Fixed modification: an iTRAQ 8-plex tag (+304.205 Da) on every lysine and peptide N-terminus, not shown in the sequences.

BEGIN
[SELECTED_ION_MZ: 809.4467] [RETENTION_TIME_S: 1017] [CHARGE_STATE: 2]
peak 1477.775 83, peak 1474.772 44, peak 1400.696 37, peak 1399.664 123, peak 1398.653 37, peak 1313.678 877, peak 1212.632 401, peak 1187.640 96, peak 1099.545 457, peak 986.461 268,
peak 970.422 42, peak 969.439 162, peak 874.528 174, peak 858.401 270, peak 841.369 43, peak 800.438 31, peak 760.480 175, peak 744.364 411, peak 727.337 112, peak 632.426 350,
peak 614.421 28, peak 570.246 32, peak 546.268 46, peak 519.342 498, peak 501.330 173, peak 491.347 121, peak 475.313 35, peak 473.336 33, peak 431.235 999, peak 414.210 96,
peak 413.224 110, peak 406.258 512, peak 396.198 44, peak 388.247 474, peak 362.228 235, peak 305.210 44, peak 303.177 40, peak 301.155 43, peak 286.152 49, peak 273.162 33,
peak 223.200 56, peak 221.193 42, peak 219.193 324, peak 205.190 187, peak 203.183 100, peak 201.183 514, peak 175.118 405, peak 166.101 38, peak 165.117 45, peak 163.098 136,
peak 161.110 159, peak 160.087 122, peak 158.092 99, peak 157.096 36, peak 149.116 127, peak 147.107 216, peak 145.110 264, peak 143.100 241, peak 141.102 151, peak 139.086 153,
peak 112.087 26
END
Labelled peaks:
112.09	imm. R-NH3
158.09	y1-NH3+
175.12	y1+
286.15	y2-NH3+
303.18	y2+
305.21	tag ion
406.26	b1+
413.22	y3-H2O+
414.21	y3-NH3+
431.24	y3+
491.35	a2+
501.33	b2-H2O+
519.34	b2+
570.25	PTDQQ internal
614.42	b3-H2O+
632.43	b3+
727.34	y6-NH3+
744.36	y6+
760.48	b4+
800.44	prec-H2O++
841.37	y7-NH3+
858.40	y7+
874.53	b5+
969.44	y8-NH3+
986.46	y8+
1099.55	y9+
1212.63	y10+
Candidates, best first:
1) TIIQNPTDQQR: very strong, 99%
Intensity explained: 54% | Bonds covered: 8 of 10 | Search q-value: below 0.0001 | Protein match: Proliferation-associated 2G4, a (A0A3Q1F8X3) | Organism: Acanthochromis polyacanthus | Observed mass: 1616.879 Da

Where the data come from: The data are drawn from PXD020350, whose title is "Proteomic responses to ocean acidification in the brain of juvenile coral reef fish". The sample derives from Acanthochromis polyacanthus. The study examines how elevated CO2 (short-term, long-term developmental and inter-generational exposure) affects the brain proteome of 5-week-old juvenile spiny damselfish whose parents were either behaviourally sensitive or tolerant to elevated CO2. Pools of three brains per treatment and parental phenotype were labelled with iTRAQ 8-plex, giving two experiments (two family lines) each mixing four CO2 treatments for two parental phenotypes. Conditions of this sample: material: whole brain; time: juvenile, 5 weeks old; extract: protein, tryptic peptides, SCX fractionated; mixed channels: control and elevated CO2 (short-term, long-term, inter-generational) for sensitive and tolerant parental phenotypes. The digest was prepared with trypsin. MS/MS acquired on Q Exactive HF.